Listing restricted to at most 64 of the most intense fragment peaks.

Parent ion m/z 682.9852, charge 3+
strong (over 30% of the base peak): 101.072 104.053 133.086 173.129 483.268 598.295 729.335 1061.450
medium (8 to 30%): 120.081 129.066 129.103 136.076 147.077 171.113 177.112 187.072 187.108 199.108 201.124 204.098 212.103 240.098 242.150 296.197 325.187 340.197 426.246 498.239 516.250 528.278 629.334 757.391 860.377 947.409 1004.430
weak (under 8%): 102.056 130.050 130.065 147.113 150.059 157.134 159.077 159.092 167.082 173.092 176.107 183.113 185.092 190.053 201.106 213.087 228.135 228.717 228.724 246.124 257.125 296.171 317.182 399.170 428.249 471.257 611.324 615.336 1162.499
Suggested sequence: TPMSVLQQTGGSMMDGPGPR - 99%
Mods: none
Theoretical neutral mass: 2045.9333 Da
Error: +0.2 ppm
Intensity explained: 56%
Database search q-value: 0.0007
Protein match: Serine/arginine repetitive matrix protein 2 (Srrm2, Q8BTI8)
Residues: 2096-2115
Taxon: Mus musculus
Precursor neutral mass: 2045.934 Da
Interpreted peaks:
y5 483.268
imm. M 104.053
imm. Q 101.072
y7 729.335
y6 598.295
y11 1061.450
GPG internal 212.103
b5 516.250
b5-H2O 498.239
y4 426.246
b6 629.334
b2 199.108
a2 171.113
y8 860.377
b7 757.391
LQ internal 242.150
y10 1004.430
y9 947.409
SV internal 187.108
LQQT internal 471.257
SVLQ internal 428.249
y12 1162.499
QQ internal 257.125
b6-H2O 611.324
b4-H2O 399.170
TG internal 159.077

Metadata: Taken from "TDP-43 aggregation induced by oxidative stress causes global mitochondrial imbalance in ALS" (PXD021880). Sample source (organism): Mus musculus. The protein sample was treated with trypsin for digestion. The data come from Q Exactive HF. Where isotope peaks gave a fragment's charge, it was converted to its singly charged m/z.